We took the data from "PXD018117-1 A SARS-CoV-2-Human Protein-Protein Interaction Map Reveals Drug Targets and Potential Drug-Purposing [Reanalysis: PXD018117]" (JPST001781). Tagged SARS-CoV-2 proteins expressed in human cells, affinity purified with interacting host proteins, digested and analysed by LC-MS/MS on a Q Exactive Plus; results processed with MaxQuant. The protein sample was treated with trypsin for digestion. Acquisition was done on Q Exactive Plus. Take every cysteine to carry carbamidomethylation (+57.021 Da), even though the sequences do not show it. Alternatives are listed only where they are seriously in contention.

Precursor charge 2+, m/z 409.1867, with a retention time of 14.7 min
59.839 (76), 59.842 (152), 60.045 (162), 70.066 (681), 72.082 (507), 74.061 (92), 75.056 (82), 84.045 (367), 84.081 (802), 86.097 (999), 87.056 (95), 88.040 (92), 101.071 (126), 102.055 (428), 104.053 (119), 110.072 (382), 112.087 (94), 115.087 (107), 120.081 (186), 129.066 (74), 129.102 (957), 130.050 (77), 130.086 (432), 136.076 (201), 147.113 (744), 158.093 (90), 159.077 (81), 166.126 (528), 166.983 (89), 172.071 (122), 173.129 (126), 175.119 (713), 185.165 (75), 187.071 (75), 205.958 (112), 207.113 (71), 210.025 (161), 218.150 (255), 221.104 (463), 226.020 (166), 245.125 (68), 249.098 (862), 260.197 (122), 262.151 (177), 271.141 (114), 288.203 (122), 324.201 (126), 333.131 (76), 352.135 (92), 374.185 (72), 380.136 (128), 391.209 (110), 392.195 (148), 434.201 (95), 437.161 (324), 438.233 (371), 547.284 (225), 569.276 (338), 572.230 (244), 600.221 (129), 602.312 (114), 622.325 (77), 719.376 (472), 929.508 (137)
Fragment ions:
147.113,y1 +K
218.150,y2 +A
438.233,y4 +GY
569.276,y5 +M
249.098,b2 +[Gln->pyro-Glu]-QH
380.136,b3 +M
437.161,b4 +G
600.221,b5 +Y
129.102,y1-H2O
130.086,y1-NH3
84.045,a1
221.104,a2
572.230,a5
352.135,int MGY
84.081,K-NH3 immonium
101.071,Q immonium
104.053,M immonium
110.072,H immonium
136.076,Y immonium
Hits: {"[Gln->pyro-Glu]-QHMGYAK": 0.99}
Modifications: cyclisation to pyroglutamate on the N-terminus | Formula: C36H52N10O10S | Calculated mass: 816.3589 Da | Mass error: -0.0 ppm | Bonds covered: 5 of 6 | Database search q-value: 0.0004